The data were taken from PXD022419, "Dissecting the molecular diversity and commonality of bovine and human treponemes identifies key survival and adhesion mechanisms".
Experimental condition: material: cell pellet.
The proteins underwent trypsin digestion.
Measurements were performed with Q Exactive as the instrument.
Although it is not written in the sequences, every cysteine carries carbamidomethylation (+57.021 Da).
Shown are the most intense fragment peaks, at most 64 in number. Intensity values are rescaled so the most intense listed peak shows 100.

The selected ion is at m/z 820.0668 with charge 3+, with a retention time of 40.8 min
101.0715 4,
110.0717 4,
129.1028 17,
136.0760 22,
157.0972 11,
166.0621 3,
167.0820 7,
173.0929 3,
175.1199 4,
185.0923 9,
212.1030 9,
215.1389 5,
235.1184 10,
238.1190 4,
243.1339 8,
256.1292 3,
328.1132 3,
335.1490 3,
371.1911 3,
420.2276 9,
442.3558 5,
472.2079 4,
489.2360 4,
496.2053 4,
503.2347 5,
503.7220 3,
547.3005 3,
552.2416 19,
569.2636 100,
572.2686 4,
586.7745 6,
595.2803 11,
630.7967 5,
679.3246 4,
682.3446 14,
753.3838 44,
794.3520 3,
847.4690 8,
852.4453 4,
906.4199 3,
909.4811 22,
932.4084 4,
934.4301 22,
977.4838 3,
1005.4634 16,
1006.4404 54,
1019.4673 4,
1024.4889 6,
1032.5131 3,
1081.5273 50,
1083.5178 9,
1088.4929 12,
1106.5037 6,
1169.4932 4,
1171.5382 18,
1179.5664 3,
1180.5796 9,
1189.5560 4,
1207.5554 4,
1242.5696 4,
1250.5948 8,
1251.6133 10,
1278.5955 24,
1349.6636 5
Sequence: GVYAREEEATTAVGDGVAIPHCR - 99%
Elemental formula: C103H164N32O36S
Error: +3.2 ppm
Explained intensity: 69%
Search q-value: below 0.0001
Neutral mass: 2457.179 Da
Residues whose order the peaks leave open: G1-V2, Y3-R5
Peaks accounted for: 110.0717 (imm. H); 129.1028 (a(2)); 136.0760 (imm. Y); 157.0972 (b(2)); 173.0929 (AT internal); 175.1199 (y(1)); 235.1184 (PH internal); 335.1490 (y(2)); 472.2079 (y(3)); 503.2347 (b(9)(2+)); 547.3005 (b(5)); 552.2416 (y(4)-NH3); 569.2636 (y(4)); 595.2803 (b(11)-H2O(2+)); 630.7967 (b(12)-H2O(2+)); 682.3446 (y(5)); 753.3838 (y(6)); 852.4453 (y(7)); 909.4811 (y(8)); 934.4301 (b(8)); 1005.4634 (b(9)); 1024.4889 (y(9)); 1081.5273 (y(10)); 1088.4929 (b(10)-H2O); 1106.5037 (b(10)); 1179.5664 (a(11)); 1180.5796 (y(11)); 1189.5560 (b(11)-H2O); 1207.5554 (b(11)); 1250.5948 (a(12)); 1251.6133 (y(12)); 1278.5955 (b(12))